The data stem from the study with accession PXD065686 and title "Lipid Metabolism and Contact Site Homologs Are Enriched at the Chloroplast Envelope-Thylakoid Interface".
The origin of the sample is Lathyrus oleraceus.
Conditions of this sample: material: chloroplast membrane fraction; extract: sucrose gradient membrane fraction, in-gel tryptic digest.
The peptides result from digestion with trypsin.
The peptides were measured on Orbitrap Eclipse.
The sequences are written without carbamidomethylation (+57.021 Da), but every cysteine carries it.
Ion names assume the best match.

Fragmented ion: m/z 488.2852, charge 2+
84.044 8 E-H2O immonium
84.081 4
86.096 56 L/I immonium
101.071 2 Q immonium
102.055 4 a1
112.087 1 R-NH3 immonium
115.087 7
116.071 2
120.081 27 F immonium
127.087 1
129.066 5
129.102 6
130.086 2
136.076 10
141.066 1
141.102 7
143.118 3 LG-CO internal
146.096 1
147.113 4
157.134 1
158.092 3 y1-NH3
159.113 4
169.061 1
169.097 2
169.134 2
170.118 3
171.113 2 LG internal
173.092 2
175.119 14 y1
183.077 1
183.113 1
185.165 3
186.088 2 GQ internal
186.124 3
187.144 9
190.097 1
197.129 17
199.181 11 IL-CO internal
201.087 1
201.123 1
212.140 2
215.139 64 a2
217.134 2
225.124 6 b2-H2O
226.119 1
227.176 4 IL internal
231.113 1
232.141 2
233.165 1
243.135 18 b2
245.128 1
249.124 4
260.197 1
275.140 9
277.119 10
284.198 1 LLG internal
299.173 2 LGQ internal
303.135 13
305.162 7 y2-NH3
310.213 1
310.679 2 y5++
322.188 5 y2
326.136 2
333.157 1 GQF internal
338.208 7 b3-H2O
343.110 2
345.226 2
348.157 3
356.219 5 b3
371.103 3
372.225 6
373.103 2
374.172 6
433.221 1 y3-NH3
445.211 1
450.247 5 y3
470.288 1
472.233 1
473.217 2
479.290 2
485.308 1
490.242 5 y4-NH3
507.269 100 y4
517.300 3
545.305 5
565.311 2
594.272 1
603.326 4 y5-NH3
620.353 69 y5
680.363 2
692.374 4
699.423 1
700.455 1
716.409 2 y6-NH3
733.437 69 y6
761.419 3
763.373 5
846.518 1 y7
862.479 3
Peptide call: EILLGQFR, probability 99%
PTMs: none
Theoretical neutral mass: 974.5549 Da
Precursor mass error: +1.0 ppm
Bonds covered: 7 of 7
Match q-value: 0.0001
Source protein: Protein COFACTOR ASSEMBLY OF COMPLEX C SUBUNIT B ccb2 (KIW84_013222, A0A9D5GXE5)
Precursor neutral mass: 974.556 Da